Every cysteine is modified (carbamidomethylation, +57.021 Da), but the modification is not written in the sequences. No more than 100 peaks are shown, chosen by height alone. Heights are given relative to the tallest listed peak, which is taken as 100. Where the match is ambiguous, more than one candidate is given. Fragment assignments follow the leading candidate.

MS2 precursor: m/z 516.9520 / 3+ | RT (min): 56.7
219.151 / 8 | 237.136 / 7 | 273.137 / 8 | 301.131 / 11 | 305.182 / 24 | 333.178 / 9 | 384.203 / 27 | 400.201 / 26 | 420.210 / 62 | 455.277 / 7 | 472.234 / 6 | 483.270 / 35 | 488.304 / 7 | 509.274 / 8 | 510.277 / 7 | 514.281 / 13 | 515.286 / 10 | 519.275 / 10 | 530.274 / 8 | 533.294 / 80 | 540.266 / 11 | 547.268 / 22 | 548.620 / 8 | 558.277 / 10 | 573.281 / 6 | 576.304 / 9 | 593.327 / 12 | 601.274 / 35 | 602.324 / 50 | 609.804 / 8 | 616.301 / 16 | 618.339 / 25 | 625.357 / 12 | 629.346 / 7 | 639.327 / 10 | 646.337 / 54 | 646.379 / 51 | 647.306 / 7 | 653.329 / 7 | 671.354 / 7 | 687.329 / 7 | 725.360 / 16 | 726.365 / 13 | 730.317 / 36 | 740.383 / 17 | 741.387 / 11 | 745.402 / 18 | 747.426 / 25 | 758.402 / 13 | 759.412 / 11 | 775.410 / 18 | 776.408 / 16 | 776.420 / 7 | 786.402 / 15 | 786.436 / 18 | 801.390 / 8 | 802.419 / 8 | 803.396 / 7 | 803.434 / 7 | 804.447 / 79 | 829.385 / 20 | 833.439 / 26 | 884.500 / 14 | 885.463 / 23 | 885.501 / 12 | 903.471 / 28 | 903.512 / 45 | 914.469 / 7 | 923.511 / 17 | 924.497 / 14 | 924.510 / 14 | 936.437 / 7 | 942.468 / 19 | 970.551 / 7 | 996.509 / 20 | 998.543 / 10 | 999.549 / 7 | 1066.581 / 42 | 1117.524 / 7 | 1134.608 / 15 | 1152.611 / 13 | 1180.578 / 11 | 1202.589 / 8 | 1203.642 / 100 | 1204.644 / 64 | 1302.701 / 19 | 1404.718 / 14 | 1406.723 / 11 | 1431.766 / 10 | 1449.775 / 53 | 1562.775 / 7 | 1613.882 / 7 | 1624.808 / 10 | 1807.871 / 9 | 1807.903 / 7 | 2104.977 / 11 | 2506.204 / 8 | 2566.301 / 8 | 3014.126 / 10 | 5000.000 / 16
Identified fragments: 219.151 [a2], 237.136 [internal VH], 273.137 [internal HY-CO], 301.131 [internal HY], 305.182 [y3], 384.203 [internal FVH], 400.201 [internal VHY], 420.210 [y4], 455.277 [a4], 483.270 [b4], 533.294 [y5], 547.268 [internal FVHY], 593.327 [y11-H2O++], 602.324 [y11++], 618.339 [a5], 629.346 [y6-NH3], 646.337 [b5], 646.379 [y6], 745.402 [b6], 747.426 [y7], 786.436 [y8-H2O], 802.419 [b7], 804.447 [y8], 885.463 [b8-H2O], 903.471 [b8], 903.512 [y9], 998.543 [b9-H2O], 999.549 [b9-H2O M+1], 1066.581 [y10], 1203.642 [y11], 1204.644 [y11 M+1], 1302.701 [y12], 1431.766 [y13-H2O], 1449.775 [y13]
Plausible peptides:
- VFVHYVGTLLDGTK (secure)
Elemental formula: C73H113N17O20; Error: -0.4 ppm; Bond coverage: 11 of 13; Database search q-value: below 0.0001; Measured neutral mass: 1547.834 Da; Residues the ladder does not order: G12-K14

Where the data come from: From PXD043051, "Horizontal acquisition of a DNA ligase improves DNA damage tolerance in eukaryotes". The biological source of the sample is Adineta vaga. Sample conditions: material: whole animal soluble protein extract. Enzyme used for proteolysis: trypsin. Which instrument? timsTOF Pro.